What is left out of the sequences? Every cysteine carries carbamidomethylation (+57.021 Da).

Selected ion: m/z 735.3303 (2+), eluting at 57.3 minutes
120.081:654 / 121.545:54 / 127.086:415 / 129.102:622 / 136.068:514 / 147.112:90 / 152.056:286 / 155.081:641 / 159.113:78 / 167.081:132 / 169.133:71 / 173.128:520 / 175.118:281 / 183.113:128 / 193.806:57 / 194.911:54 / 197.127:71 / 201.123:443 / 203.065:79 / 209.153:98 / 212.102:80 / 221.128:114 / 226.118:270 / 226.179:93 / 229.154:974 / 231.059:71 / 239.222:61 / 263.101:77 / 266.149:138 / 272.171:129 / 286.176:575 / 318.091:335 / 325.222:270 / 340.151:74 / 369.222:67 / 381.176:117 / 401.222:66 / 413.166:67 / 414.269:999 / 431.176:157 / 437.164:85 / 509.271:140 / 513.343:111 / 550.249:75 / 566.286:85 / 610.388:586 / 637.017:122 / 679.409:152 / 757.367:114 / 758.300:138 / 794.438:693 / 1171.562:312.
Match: LSDDFDS[Phospho]PVKGPL
Assignment confidence: very high
Alternatives: n/a
PTMs: phosphorylation on S7
Elemental formula: C62H97N14O25P
Monoisotopic mass: 1468.6487 Da
Precursor error: -1.8 ppm
Matched intensity: 66%
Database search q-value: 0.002
From protein: Remodeling and spacing factor 1 (RSF1, Q96T23)
Location: 391-403
Taxon: Homo sapiens
Cleavage: one end was not made by the enzyme
Order taken from the database: L1-S2, F5-S7, P12-L13
Assignments:
414.27,y4
229.15,y2
794.44,y8-H3PO4
120.08,imm. F
155.08,internal GP
610.39,y6
286.18,y3
173.13,a2
201.12,b2
127.09,internal GP-CO
318.09,internal SDD
1171.56,y11-H3PO4
325.22,internal PVK
431.18,b4
679.41,y7-H3PO4
183.11,b2-H2O
513.34,y5
203.07,internal SD
263.10,internal DF
169.13,internal PV-CO
231.06,internal DD
197.13,internal PV
413.17,b4-H2O

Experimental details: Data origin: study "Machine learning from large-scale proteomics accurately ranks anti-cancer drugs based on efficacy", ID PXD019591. This sample is of Homo sapiens origin. Experimental condition: material: cancer cell line. Cleavage enzyme: trypsin. Source instrument: Q Exactive Plus.